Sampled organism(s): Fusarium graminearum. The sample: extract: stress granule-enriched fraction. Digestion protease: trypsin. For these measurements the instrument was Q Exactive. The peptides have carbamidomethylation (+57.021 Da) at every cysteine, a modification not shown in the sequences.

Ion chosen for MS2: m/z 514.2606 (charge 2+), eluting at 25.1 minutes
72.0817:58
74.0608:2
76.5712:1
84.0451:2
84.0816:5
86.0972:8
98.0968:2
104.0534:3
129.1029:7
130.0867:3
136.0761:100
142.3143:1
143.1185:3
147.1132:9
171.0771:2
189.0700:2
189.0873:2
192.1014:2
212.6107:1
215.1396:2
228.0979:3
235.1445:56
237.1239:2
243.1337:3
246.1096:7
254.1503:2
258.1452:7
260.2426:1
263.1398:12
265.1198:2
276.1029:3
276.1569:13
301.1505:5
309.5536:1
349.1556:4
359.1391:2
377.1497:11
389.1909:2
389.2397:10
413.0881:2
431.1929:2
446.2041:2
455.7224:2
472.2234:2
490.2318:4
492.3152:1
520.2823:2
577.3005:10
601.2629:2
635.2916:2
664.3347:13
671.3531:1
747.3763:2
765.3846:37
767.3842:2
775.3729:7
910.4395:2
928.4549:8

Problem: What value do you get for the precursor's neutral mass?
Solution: It comes to 1026.507 Da, via (m/z − 1.00728) × 2.

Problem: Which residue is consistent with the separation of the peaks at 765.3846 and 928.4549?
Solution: Here the gap is 163.0703, a match for tyrosine (Y) with its residue mass of 163.0633.

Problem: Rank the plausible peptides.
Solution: VYTSGMIEK
How sure: 0.99

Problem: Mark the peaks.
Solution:
y1	147.1132
y2	276.1569
y3	389.2397
y4	520.2823
y5	577.3005
y6	664.3347
y7	765.3846
y8	928.4549
b2	263.1398
y1-H2O	129.1029
y1-NH3	130.0867
y2-H2O	258.1452
y7-H2O	747.3763
y8-H2O	910.4395
y8-H2O++	455.7224
b5-H2O	490.2318
a2	235.1445
int(TS-H2O)	171.0771
int(GM)	189.0700
int(TS)	189.0873
int(IE-CO)	215.1396
int(TSG-H2O)	228.0979
int(YT-CO)	237.1239
int(IE)	243.1337
int(TSG)	246.1096
int(YT)	265.1198
int(SGM)	276.1029
int(TSGM)	377.1497
imm V	72.0817
imm T	74.0608
imm E-H2O	84.0451
imm K-NH3	84.0816
imm L/I	86.0972
imm M	104.0534
imm Y	136.0761

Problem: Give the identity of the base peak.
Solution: m/z 136.0761 is labelled imm Y, which refers to the immonium ion of tyrosine.

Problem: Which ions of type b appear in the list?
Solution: b2.

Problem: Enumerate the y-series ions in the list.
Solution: y1, y2, y3, y4, y5, y6, y7 and y8.